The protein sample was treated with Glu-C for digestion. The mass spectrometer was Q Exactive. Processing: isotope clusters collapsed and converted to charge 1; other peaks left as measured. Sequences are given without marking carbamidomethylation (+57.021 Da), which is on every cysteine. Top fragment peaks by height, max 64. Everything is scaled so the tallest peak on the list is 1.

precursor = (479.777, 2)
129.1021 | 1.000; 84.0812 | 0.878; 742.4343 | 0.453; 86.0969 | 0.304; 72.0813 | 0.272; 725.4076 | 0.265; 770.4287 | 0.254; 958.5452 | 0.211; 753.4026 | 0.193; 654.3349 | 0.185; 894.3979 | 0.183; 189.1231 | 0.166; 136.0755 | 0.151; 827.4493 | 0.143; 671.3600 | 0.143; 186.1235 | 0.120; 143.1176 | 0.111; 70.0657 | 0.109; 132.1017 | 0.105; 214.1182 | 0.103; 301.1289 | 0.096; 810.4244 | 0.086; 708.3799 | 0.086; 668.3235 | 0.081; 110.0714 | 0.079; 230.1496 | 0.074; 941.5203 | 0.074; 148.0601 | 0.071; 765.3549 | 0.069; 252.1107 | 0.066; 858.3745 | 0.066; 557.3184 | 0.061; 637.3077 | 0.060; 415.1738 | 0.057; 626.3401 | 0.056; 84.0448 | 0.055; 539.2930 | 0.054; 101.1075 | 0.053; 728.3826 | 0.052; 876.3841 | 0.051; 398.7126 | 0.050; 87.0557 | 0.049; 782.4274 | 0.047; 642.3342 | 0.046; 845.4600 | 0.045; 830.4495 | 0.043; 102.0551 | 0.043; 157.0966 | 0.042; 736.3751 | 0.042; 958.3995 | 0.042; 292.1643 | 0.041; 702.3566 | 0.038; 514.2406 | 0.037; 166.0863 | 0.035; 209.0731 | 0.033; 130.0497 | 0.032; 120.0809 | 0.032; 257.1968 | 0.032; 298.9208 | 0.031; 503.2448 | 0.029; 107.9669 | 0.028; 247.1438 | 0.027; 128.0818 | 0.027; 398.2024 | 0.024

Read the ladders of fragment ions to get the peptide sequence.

The 2+ precursor at m/z 479.777 corresponds to a neutral mass of 957.539 Da.

y-ion ladder, read starting at the C-terminus, from H2O plus a proton (19.018):
y1 132.1017: +113.0839 = L/I
y2 189.1231: +57.0214 = G
y? 539.2930: +350.1699 = a stretch of undetermined residues
y? 702.3566: +163.0636 = Y
y? 830.4495: +128.0929 = K
The last y ion falls 128.10 short of MH+, which corresponds to K

b series, read from the N-terminus, starting from a proton (1.007):
b2 257.1968: +256.1895 = possibly K + K
b4 557.3184: +300.1216 = tentatively H + Y, or N + W, order unknown
b5 671.3600: +114.0416 = N
b6 770.4287: +99.0687 = V
b7 827.4493: +57.0206 = G
Beyond the last b ion, up to the whole peptide (MH+, less water): 113.09 = L/I

The complement of y 539.2930 lies 137.06 from b 557.3184: H

The peptide comes out as KKYHNVGL, calculated mass 957.540 Da. These steps cannot tell L from I.

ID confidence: 99%
Fragment annotation:
- 72.0813: imm. V
- 84.0812: imm. K-NH3
- 86.0969: imm. L/I
- 87.0557: imm. N
- 101.1075: a1
- 110.0714: imm. H
- 132.1017: y1
- 136.0755: imm. Y
- 189.1231: y2
- 257.1968: b2
- 415.1738: int YHN
- 514.2406: int YHNV
- 539.2930: y5
- 557.3184: b4
- 654.3349: b5-NH3
- 671.3600: b5
- 702.3566: y6
- 742.4343: a6
- 753.4026: b6-NH3
- 770.4287: b6
- 810.4244: b7-NH3
- 827.4493: b7
- 830.4495: y7
- 958.5452: prec